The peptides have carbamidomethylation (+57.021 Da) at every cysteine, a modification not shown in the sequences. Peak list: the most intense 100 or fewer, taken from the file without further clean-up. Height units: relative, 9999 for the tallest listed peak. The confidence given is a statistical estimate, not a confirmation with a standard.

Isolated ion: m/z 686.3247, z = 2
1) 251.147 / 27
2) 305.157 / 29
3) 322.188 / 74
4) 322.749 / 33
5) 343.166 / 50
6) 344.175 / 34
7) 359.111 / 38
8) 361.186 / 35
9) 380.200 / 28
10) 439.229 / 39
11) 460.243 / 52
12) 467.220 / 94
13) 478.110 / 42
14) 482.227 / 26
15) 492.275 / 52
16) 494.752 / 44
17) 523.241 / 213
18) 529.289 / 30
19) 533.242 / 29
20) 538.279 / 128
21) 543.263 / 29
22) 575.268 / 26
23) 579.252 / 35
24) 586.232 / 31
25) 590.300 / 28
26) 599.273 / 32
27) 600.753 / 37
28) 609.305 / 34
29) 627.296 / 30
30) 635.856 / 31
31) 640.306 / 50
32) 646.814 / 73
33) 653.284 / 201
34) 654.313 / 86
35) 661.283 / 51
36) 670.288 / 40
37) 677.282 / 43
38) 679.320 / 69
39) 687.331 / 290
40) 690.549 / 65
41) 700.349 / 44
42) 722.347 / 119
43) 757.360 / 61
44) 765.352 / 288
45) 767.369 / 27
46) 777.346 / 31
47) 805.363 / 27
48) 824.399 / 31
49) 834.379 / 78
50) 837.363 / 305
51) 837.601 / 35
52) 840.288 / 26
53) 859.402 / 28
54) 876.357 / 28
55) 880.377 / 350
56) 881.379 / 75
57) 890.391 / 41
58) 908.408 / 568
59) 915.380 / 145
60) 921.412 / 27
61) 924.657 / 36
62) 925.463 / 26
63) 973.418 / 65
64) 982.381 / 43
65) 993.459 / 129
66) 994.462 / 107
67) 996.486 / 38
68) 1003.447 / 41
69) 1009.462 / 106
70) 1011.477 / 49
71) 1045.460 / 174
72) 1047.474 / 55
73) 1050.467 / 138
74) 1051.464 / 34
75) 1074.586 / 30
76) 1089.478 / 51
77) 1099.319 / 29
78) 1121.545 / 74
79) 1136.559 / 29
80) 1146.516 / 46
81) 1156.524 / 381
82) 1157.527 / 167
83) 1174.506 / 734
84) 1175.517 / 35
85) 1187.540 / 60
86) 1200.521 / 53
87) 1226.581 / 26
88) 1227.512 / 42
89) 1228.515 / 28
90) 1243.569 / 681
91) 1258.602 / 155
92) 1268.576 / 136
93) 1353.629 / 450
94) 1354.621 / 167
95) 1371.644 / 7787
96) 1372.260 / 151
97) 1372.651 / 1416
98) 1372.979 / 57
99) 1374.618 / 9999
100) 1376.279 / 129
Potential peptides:
- KSYIDNEAEFR | 90%
Chemical formula: C60H90N16O21
Monoisotopic mass: 1370.6466 Da
Precursor error: -8.6 ppm
Share of listed intensity explained: 41%
Bond coverage: 7 of 10
From protein: Transaldolase (PDIGIT_LOCUS14027, A0A9W4UTG1)
Position in protein: 277-287
Taxon: Periconia digitata
Measured neutral mass: 1370.635 Da
Residues whose order the peaks leave open: N6-E9
Annotated peaks:
* 322.188 = y2
* 765.352 = y6
* 880.377 = y7
* 993.459 = y8
* 1156.524 = y9
* 1243.569 = y10
* 492.275 = b4
* 1050.467 = b9
* 599.273 = b10^2+
* 305.157 = y2-17
* 361.186 = b3-18
* 1371.644 = precursor
* 881.379 = y7 iso1
* 994.462 = y8 iso1
* 1051.464 = b9 iso1
* 1157.527 = y9 iso1
* 1372.651 = precursor iso1

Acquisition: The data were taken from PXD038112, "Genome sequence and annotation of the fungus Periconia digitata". The origin of the sample is Periconia digitata. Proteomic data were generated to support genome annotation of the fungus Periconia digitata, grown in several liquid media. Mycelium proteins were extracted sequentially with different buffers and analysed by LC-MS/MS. The sample: strain: Y3 (CNCM I-4278); material: mycelium. Digestion: trypsin. Instrument = timsTOF Pro.